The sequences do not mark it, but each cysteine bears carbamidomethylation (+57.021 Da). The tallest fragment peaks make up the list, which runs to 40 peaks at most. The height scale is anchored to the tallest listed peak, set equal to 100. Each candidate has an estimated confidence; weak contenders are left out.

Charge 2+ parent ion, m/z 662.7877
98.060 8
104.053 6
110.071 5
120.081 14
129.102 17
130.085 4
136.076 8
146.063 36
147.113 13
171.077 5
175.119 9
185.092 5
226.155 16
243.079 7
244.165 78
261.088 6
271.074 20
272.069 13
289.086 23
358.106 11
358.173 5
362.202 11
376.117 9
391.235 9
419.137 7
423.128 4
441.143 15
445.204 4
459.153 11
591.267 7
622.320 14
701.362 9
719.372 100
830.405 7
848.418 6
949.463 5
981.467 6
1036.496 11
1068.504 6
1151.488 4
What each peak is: {"y6": 719.372, "a1": 146.063, "b2": 289.086, "b2-H2O": 271.074, "y1-H2O": 129.102, "y5": 622.320, "y1": 147.113, "y9": 1036.496, "b4-H2O": 459.153, "y3": 362.202, "b3-H2O": 358.106, "y6-H2O": 701.362, "b3": 376.117, "imm. Y": 136.076, "y7-H2O": 830.405, "imm. M": 104.053, "y7": 848.418, "a2": 261.088, "y8": 949.463, "y1-NH3": 130.085}
Sequences that fit:
1. (+26)-M(ox)DSTEPPYSQK [favoured, 80%]

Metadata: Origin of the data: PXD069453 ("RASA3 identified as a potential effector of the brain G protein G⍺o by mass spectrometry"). Source species: Mus musculus. Proteolysis: trypsin. Note that the instrument was Q Exactive Plus.